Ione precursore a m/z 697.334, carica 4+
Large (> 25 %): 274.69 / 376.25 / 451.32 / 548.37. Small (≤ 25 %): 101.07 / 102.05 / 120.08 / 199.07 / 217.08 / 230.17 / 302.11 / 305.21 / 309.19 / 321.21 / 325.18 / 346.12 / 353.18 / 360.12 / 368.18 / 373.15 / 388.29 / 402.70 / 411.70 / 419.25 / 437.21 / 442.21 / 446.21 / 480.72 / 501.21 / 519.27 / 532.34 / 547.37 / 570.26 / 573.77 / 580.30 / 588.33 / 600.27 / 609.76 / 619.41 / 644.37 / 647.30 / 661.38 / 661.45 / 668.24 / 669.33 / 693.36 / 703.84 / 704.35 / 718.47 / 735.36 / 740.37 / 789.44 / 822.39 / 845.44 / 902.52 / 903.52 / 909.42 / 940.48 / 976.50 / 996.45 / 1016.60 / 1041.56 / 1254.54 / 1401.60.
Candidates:
- [TMTpro]-APDM[Oxidation]SSSEEFPS[Phospho]FGAQVAPK[TMTpro], 99%
Formula: C107[13C]14H187N24[15N]4O42PS; Share of listed intensity explained: 60%; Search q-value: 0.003; Observed mass: 2785.307 Da
Peaks accounted for:
y2: 548.37
y1: 451.32
b1: 376.25
y2(2+): 274.69
y3: 619.41
b3: 588.33
b10: 1401.60
b6: 909.42
b4: 735.36
PDM[Oxidation] internal: 360.12
b9: 1254.54
immonium F: 120.08
y4: 718.47
b5: 822.39
cleaved tag: 305.21
immonium Q: 101.07
SEE internal: 346.12
SE-H2O internal: 199.07
y10(2+): 693.36
b7: 996.45
immonium E: 102.05
PS[Phospho]FGAQ internal: 668.24
y10-H3PO4(2+): 644.37
SE internal: 217.08

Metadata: Sample conditions: fraction: 7. The proteins underwent trypsin digestion. The peptide ions were fragmented by HCD.